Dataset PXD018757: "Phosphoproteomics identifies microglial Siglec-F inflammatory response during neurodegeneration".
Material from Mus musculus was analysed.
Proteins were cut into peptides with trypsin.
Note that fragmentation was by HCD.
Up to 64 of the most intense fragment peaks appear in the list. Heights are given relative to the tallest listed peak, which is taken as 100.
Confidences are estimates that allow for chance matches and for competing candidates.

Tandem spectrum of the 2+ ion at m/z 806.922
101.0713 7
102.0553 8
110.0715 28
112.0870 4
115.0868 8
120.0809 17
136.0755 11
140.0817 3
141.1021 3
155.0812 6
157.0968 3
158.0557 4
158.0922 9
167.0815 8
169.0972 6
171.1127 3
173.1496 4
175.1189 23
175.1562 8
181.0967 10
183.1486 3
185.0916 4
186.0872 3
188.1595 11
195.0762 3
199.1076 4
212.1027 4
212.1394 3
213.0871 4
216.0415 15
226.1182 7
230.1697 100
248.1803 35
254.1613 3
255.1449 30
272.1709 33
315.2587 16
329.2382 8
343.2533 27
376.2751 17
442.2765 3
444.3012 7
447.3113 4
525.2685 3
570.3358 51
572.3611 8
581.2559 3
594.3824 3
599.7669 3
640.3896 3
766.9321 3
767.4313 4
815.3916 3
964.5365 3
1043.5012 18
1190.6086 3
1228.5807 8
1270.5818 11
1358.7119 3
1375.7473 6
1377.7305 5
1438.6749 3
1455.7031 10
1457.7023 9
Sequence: (tmt)-ITQY(ph)LDAGGIPR (prob. 99%)
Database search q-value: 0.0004 | Measured neutral mass: 1611.829 Da | Order not shown by the fragments: L5-D6, A7-G8
Assigned peaks:
ion	m/z
imm. Q	101.0713
imm. R-NH3	112.0870
imm. Y	136.0755
y1-NH3	158.0922
y1	175.1189
internal AGG	186.0872
imm. Y(ph)	216.0415
whole tag	230.1697
y2-H2O	254.1613
y2-NH3	255.1449
y2	272.1709
a1	315.2587
b1	343.2533
y4	442.2765
b2	444.3012
y6	570.3358
b3	572.3611
b4	815.3916
b6	1043.5012
b9	1228.5807
y11	1270.5818